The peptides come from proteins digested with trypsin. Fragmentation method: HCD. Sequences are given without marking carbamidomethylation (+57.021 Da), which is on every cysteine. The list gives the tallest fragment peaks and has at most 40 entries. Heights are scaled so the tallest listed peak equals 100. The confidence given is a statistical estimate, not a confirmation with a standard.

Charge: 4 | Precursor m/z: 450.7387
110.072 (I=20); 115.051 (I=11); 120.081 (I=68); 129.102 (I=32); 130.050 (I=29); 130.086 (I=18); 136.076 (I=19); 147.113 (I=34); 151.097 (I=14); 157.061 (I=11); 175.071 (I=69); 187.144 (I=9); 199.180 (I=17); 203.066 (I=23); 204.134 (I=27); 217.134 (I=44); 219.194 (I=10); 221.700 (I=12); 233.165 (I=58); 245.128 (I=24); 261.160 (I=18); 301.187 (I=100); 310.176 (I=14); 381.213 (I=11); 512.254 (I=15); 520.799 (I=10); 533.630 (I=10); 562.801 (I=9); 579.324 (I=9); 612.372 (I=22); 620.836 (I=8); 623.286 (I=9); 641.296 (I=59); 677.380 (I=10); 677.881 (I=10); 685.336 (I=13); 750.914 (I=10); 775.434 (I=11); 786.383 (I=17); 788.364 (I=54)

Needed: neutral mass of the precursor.
From (m/z − 1.00728) × 4 we get 1798.926 Da.

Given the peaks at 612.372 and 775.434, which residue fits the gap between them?
The separation is 163.062, consistent with tyrosine (Y) at residue mass 163.063.

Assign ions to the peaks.
301.187,y3
175.071,a2
120.081,Imm-F
233.165,int. FL-CO
217.134,int. PF-CO
147.113,y1
129.102,y1-H2O
204.134,y2
245.128,int. PF
203.066,b2
612.372,y6
110.072,Imm-H
136.076,Imm-Y
130.086,y1-NH3
261.160,int. FL
151.097,y3 2+
775.434,y7
677.380,y12 2+
677.881,y12 2+ iso1
750.914,y13 2+
520.799,y9 2+
620.836,y11 2+

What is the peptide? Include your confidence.
* DSPFLAEHKYPTLPGK, very strong

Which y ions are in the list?
y1, y2, y3, y6, y7, y9, y11, y12 and y13.